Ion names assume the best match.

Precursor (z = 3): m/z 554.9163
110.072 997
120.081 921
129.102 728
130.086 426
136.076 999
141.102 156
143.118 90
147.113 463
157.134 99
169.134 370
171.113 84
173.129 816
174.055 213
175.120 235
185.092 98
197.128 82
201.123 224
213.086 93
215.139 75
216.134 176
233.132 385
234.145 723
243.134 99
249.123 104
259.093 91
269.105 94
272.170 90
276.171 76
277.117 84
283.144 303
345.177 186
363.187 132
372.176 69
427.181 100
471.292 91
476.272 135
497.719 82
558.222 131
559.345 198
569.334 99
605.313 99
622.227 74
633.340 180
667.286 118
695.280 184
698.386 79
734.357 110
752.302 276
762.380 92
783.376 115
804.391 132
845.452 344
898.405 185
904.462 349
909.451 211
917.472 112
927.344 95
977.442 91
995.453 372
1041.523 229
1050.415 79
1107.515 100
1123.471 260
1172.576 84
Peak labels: {"147.11": "y1 +K", "234.15": "y2 +S", "363.19": "y3 +E", "476.27": "y4 +L", "605.31": "y5 +E", "734.36": "y6 +E", "904.46": "y8 +GL", "1041.52": "y9 +H", "622.23": "b5", "129.10": "y1-H2O", "130.09": "y1-NH3", "216.13": "y2-H2O", "345.18": "y3-H2O", "197.13": "b2-CH4SO", "427.18": "b4-CH4SO", "558.22": "b5-CH4SO", "695.28": "b6-CH4SO", "752.30": "b7-CH4SO", "1123.47": "b10-CH4SO", "233.13": "a2", "372.18": "LEE internal", "110.07": "H immonium"}
ID: M[Oxidation]LDDMHGLEELESK (55%); MLDDM[Oxidation]HGLEELESK (40%)
The site of the modification is ambiguous.

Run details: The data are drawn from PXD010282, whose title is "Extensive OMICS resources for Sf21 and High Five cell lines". The study covers Spodoptera frugiperda and Trichoplusia ni. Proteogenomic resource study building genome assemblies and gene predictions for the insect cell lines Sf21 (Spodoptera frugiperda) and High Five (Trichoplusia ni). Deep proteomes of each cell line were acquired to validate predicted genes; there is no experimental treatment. The sample: strain: Sf21; material: cells; extract: tryptic peptides, high pH reversed-phase prefractionated; method: MaxQuant Andromeda peak list, HCD FTMS. enzyme=trypsin. Peaks come from MaxQuant's processed lists, in which most multiply charged fragments are given as 1+.